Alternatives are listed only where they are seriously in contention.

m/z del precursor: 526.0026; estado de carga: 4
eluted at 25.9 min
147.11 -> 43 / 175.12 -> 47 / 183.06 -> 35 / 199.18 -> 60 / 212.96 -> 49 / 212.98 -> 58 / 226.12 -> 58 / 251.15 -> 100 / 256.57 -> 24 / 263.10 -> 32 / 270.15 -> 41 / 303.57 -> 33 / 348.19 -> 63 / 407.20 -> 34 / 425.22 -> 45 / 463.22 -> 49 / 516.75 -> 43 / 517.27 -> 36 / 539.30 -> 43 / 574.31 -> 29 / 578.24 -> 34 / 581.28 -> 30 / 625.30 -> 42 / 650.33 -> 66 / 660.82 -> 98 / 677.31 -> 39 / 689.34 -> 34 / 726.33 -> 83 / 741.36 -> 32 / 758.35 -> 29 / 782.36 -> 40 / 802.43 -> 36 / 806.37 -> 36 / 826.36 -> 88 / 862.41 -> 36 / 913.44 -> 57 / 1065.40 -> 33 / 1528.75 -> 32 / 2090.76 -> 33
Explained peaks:
  251.15 b2+
  660.82 y13++
  726.33 y14++
  650.33 b6+
  348.19 y4+
  226.12 int PQ
  913.44 y9+
  463.22 y5+
  425.22 b4+
  147.11 y1+
  516.75 y10-H2O++
  625.30 y12++
  677.31 y7+
  578.24 y6+
  407.20 b4-H2O+
  581.28 y11-NH3++
  758.35 y8-H2O+
Interpretation: LHSSPQMAAQHHVVDDGSGK
Confidence: 0.99
Next best: -
Modified residues: none
Mass error: +0.3 ppm
Species: Bos taurus
Precursor neutral mass: 2099.981 Da

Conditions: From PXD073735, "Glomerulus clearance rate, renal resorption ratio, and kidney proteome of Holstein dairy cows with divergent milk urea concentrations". Species sampled: Bos taurus. The peptides come from proteins digested with trypsin. Instrument: Q Exactive HF.